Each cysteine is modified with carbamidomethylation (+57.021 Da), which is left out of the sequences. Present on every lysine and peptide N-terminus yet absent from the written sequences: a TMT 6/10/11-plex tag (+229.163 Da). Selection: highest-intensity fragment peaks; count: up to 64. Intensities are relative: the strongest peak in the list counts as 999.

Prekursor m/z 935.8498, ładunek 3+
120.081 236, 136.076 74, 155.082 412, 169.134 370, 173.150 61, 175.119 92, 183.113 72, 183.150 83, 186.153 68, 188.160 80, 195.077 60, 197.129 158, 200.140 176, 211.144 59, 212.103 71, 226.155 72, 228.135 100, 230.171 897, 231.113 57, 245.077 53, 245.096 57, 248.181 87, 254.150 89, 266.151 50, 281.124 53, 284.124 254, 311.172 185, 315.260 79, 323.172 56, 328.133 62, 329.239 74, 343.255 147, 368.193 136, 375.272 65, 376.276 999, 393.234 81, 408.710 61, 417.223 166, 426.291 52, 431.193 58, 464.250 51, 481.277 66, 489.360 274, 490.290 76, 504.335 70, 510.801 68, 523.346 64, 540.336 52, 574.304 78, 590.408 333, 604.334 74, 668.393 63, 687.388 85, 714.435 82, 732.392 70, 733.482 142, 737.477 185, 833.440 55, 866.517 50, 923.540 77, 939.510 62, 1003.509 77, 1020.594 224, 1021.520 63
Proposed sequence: LM(+15.99)NQTSTIGPVNIGNPGEFTIK
Estimated confidence: near certain
Also possible: none
Theoretical neutral mass: 2804.5148 Da
Error: +4.5 ppm
Intensity explained: 58%
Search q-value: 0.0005
Stretches of unproven order: S6-T7, I8-N15
Interpreted peaks: 376.276 [y1], 230.171 [cleaved tag], 590.408 [y3], 489.360 [y2], 284.124 [int PGE], 120.081 [imm(F)], 1020.594 [y7], 311.172 [int PVN], 737.477 [y4], 343.255 [b1], 368.193 [int GPVN], 254.150 [int GPV], 315.260 [a1], 1003.509 [b7-H2O], 923.540 [y6], 490.290 [b2], 604.334 [b3], 732.392 [b4], 510.801 [y7^2], 481.277 [int PVNIG], 668.393 [b4-CH4SO], 1021.520 [b7], 431.193 [int PGEF], 833.440 [b5], 426.291 [b2-CH4SO], 540.336 [b3-CH4SO], 866.517 [y5]

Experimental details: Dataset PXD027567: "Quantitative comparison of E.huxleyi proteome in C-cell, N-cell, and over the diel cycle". Organism: Emiliania huxleyi. enzyme=trypsin. How were the spectra acquired? On Q Exactive HF, using HCD.